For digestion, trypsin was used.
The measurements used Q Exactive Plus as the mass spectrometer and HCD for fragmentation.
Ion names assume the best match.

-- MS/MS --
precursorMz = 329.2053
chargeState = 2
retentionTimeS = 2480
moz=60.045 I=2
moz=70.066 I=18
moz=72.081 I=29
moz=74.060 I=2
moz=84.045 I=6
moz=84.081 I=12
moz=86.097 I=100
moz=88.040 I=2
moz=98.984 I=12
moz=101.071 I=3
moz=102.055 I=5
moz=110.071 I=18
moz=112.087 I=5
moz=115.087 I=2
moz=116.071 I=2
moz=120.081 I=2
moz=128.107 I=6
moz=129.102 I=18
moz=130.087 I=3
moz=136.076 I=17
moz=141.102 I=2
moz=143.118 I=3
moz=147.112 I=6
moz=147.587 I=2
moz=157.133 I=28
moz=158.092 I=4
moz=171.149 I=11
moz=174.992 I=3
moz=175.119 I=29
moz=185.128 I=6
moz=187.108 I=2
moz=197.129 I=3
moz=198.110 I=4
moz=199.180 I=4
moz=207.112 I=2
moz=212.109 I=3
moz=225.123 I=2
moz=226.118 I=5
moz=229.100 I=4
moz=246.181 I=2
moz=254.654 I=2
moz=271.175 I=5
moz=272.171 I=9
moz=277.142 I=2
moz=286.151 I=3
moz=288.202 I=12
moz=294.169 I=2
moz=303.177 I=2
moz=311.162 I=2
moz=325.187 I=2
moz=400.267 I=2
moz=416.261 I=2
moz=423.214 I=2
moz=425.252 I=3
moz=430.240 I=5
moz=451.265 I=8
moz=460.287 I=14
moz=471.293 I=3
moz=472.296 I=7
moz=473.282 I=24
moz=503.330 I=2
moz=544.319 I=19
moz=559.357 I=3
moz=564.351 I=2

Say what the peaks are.
175.119 = y_1 | 416.261 = y_4 | 473.282 = y_5 | 544.319 = y_6 | 185.128 = b_2 | 158.092 = y_1-NH3 | 157.133 = a_2 | 86.097 = Imm-L/I | 112.087 = Imm-R-NH3

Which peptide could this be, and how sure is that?
1. LAGALGR (95%)

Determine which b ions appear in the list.
b2.